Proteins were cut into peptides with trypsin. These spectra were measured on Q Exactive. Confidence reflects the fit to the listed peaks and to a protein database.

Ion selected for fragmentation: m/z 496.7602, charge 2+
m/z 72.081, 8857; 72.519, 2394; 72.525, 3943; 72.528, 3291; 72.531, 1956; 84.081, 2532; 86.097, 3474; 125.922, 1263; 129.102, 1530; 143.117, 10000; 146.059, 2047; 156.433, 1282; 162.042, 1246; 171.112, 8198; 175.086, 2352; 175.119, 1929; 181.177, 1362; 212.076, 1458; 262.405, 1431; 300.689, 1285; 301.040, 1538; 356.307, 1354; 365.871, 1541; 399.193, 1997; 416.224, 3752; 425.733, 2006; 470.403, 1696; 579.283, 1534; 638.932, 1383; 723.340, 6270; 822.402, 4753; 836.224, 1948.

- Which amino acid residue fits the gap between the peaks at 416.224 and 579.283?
  The spacing comes out at 163.059. That corresponds to tyrosine (Y), residue mass 163.063.

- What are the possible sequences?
  AVVGSYPGSR
Confidence in the match: 99%

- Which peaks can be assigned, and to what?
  {"72.08": "imm. V", "143.12": "a2", "171.11": "b2", "175.12": "y1", "399.19": "y4-NH3", "416.22": "y4", "579.28": "y5", "723.34": "y7", "822.40": "y8"}

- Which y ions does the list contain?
  y1, y4, y5, y7 and y8.

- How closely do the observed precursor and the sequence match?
  That is an error of -2.9 ppm, since the calculated m/z is 496.7616.